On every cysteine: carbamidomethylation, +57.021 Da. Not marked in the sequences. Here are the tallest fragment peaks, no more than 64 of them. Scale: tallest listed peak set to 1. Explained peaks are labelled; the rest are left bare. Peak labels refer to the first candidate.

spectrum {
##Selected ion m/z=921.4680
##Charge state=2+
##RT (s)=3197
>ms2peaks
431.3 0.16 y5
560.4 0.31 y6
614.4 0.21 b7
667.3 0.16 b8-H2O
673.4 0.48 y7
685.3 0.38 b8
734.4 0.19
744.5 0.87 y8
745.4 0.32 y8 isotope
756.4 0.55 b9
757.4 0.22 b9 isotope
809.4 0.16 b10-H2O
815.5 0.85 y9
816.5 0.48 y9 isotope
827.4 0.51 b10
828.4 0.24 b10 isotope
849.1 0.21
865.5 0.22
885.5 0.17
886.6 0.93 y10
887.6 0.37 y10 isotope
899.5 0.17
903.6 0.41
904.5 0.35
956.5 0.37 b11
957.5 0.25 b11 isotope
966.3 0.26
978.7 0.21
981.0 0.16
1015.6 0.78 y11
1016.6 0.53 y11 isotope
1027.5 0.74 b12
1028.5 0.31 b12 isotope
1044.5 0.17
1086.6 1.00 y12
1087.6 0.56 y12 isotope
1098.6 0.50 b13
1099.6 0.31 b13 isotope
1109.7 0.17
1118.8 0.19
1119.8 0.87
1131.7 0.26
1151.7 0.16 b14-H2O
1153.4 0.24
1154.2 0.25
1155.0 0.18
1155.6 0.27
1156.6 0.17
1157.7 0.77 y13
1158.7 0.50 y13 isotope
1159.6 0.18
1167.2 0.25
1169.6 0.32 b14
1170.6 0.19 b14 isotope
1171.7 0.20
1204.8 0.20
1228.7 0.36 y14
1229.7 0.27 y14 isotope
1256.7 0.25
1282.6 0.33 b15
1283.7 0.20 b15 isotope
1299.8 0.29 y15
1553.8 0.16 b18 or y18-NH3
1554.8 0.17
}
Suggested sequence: EAAAAEAAAAEAAALEAAAAK, probability 0.99
Mods: none
Elemental formula: C77H128N22O30
Monoisotopic mass: 1840.9167 Da
Backbone bonds with an ion: 11 of 20
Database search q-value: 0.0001
From protein: Methyl-accepting transducer domain-containing protein (CHLRE_13g606350v5, A0A2K3D1G5)
Organism: Chlamydomonas reinhardtii
Observed mass: 1840.921 Da
Residues the ladder does not order: E1-E6, A17-K21

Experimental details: The sample material stems from Chlamydomonas reinhardtii. The sample: run type: fraction series; material: whole cells; fraction: 50. Proteolytic enzyme: trypsin. The fragmentation method was CID. The fragment scans are low resolution (about ±0.5 m/z).